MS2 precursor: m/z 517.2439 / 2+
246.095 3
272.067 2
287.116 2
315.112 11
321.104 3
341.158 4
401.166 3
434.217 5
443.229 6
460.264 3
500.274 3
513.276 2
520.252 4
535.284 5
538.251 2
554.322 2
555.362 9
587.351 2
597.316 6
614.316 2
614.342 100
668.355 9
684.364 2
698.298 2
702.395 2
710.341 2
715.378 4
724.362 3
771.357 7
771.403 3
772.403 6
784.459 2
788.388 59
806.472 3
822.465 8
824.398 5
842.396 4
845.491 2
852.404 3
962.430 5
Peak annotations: y3 = 460.264; y5 = 614.342; y6 = 788.388; y7 = 962.430; b2 = 246.095; y5-NH3 = 597.316; y6-NH3 = 771.357; int PGW = 341.158
Likeliest peptide: AC(pam)C(pam)PGWVR, probable, 95%
PTMs: propionamide on C2 and propionamide on C3 | Elemental formula: C44H68N14O11S2 | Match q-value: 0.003 | Measured neutral mass: 1032.473 Da | Specificity: one end was not made by the enzyme | Residues whose order the peaks leave open: P4-G5, W6-R8

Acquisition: Taxon: Homo sapiens. Peptides were generated by digestion with trypsin. MS instrument: timsTOF Pro.